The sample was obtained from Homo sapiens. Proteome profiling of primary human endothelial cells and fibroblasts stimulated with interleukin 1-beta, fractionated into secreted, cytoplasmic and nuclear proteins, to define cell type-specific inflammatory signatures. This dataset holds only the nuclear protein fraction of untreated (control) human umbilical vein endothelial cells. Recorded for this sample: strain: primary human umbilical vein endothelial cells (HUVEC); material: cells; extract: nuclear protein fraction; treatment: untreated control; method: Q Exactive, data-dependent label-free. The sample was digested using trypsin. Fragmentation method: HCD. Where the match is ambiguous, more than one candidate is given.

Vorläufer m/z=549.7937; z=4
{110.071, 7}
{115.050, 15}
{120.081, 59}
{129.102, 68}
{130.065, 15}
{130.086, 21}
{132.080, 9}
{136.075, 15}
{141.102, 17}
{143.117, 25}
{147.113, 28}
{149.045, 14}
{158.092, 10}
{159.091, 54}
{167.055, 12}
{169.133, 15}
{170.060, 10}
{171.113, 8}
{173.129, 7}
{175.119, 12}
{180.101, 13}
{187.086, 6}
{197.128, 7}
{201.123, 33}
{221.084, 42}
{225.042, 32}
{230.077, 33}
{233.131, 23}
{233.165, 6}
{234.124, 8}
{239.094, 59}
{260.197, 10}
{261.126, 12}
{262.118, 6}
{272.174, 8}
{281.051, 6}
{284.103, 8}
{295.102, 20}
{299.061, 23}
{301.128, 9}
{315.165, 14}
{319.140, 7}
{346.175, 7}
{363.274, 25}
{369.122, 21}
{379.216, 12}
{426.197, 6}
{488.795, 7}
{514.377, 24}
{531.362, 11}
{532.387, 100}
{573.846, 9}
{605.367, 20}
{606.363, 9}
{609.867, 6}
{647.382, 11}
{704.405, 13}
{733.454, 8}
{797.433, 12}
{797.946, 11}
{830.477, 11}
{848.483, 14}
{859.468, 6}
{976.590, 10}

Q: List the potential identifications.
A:
1. GGDIM[Oxidation]LWNFGIKDKPTFIK [99%]

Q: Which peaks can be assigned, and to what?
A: 115.050 = b2 | 120.081 = F immonium | 129.102 = y1-H2O | 130.086 = y1-NH3 | 147.113 = y1 | 159.091 = W immonium | 230.077 = b3 | 260.197 = y2 | 319.140 = internal-NFG | 346.175 = internal-PTF | 426.197 = b5-CH4SO | 488.795 = y8^2 | 573.846 = y10^2 | 605.367 = y5 | 647.382 = y11^2 | 704.405 = y12^2 | 733.454 = y6 | 797.433 = y13^2 | 830.477 = y7-H2O | 848.483 = y7 | 976.590 = y8